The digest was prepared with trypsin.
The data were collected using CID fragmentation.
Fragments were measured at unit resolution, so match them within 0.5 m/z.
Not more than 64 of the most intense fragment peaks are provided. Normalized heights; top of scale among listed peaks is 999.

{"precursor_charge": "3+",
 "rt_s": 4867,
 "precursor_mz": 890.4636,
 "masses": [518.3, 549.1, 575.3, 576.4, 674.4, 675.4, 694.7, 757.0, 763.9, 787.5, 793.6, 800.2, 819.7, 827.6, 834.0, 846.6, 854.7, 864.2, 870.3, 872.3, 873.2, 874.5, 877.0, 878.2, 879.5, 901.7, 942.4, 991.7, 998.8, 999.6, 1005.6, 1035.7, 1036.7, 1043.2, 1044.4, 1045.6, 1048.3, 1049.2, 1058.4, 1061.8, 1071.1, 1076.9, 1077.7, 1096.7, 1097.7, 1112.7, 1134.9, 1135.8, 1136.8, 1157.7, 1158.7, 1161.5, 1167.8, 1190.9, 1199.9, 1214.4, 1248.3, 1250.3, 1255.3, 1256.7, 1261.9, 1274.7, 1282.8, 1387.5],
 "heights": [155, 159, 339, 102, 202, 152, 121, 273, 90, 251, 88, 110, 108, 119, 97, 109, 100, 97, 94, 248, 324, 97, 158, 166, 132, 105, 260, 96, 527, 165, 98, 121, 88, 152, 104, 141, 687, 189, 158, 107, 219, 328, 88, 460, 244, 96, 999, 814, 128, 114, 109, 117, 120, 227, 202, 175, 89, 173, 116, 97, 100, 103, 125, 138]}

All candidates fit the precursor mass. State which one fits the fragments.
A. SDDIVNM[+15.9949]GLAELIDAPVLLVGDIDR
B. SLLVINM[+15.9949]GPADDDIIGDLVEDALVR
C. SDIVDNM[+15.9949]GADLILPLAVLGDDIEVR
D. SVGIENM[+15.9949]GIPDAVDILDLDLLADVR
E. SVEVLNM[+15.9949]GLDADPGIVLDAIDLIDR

It is A, SDDIVNM[+15.9949]GLAELIDAPVLLVGDIDR.

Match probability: 0.99
Assigned peaks: 518.3 = y4; 575.3 = y5; 576.4 = y5 M+1; 674.4 = y6; 787.5 = y7; 819.7 = y15^2+; 998.8 = b19^2+; 999.6 = y9; 1048.3 = b20^2+; 1076.9 = b21^2+; 1096.7 = y10; 1097.7 = y10 M+1; 1161.5 = b11; 1167.8 = y11; 1190.9 = b23^2+; 1248.3 = b24^2+; 1282.8 = y12